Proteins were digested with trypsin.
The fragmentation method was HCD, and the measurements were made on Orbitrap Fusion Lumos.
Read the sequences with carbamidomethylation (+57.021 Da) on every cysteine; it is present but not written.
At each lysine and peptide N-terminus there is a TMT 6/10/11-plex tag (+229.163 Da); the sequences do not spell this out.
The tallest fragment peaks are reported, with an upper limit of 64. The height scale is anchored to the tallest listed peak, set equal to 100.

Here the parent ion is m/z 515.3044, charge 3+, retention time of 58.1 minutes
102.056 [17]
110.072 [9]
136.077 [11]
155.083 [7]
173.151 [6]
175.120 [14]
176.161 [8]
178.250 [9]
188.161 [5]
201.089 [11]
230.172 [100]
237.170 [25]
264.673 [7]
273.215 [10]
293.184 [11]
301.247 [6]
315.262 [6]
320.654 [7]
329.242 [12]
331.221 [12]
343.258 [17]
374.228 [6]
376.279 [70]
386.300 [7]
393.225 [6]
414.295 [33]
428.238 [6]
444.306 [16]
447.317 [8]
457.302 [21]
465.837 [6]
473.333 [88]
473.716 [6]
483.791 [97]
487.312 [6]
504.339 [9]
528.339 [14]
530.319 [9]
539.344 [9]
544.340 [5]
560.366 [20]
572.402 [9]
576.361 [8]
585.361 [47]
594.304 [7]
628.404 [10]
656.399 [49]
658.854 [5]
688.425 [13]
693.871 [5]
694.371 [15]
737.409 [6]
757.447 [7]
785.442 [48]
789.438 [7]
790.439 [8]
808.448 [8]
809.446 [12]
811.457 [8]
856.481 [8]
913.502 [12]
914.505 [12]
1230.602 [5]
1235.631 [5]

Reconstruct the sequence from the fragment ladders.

The precursor appears at m/z 515.3044 with charge 3+; its neutral mass is 1542.891 Da.

The y ions, taken from the C-terminus, build up from water plus a proton (19.018):
y1 376.279: +357.261 = K(+229.16)
y2 473.333: +97.054 = P
y3 560.366: +87.033 = S
y(n) 688.425: +128.059 = possibly Q, or A + G
From the final y ion to the whole peptide (MH+): 855.47 = a gap, not read here

Here is the b series, read from the N-terminus and starting from a proton (1.007):
b1 329.242: +328.235 = V with the terminal +229.16
b2 457.302: +128.060 = Q
b3 528.339: +71.037 = A
b4 585.361: +57.022 = G
b5 656.399: +71.038 = A
b6 785.442: +129.043 = E
b7 856.481: +71.039 = A
b8 913.502: +57.021 = G

The complement of y 560.366 lies 71.04 from b 913.502: A

Record: peptide VQAGAEAGASPK, matched; mass 1542.877 Da, calculated.

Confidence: high
Peaks accounted for:
Imm-E	102.056
internal-AE	201.089
cleaved tag	230.172
y2++	237.170
a1+	301.247
b1+	329.242
y1+	376.279
b2+	457.302
y2+	473.333
b3+	528.339
y3+	560.366
b4+	585.361
a5+	628.404
b5+	656.399
y5+	688.425
a6+	757.447
b6+	785.442
b7+	856.481
b8+	913.502
b8+ M+1	914.505